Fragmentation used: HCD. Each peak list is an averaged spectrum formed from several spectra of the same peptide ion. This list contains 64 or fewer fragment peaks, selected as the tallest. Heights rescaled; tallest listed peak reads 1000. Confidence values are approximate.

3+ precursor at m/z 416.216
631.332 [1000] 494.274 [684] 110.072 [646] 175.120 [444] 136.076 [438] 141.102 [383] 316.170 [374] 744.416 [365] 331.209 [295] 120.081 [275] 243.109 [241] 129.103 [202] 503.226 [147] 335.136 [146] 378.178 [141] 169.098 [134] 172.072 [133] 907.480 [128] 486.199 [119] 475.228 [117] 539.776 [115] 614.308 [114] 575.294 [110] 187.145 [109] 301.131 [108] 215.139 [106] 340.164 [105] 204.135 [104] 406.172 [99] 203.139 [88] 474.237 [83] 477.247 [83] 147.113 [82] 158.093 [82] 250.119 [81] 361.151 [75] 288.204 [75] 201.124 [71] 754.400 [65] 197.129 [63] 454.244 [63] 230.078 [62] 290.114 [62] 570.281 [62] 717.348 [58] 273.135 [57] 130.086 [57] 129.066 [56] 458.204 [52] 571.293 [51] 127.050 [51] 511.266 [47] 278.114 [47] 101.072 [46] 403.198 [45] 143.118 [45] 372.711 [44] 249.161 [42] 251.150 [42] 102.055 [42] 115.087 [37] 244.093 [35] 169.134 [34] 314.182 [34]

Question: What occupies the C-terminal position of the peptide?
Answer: R = arginine.

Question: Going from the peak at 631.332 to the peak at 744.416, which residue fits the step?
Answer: The gap amounts to 113.084; the matching residue is leucine or isoleucine (L/I) at residue mass 113.084.

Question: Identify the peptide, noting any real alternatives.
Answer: PAGNYIHYGVR (0.99)

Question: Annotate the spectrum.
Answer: 631.33: y(5)+, 494.27: y(4)+, 110.07: immonium H, 175.12: y(1)+, 136.08: immonium Y, 141.10: a(2)+, 316.17: y(5)++, 744.42: y(6)+, 331.21: y(3)+, 243.11: internal AGN, 503.23: b(5)+, 335.14: internal GNY, 169.10: b(2)+, 172.07: internal GN, 907.48: y(7)+, 486.20: b(5)-NH3+, 475.23: a(5)+, 539.78: y(9)++, 614.31: y(5)-NH3+, 575.29: y(10)++, 301.13: internal HY, 340.16: b(4)+, 406.17: internal AGNY, 477.25: y(4)-NH3+, 158.09: y(1)-NH3+, 250.12: internal NY-CO, 454.24: y(7)++, 273.14: internal HY-CO, 129.07: internal AG, 511.27: y(8)++, 278.11: internal NY, 101.07: internal AG-CO, 372.71: y(6)++, 251.15: internal IH, 314.18: y(3)-NH3+

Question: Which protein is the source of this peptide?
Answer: Transketolase 2 (tktB, P33570), residues 399 to 409.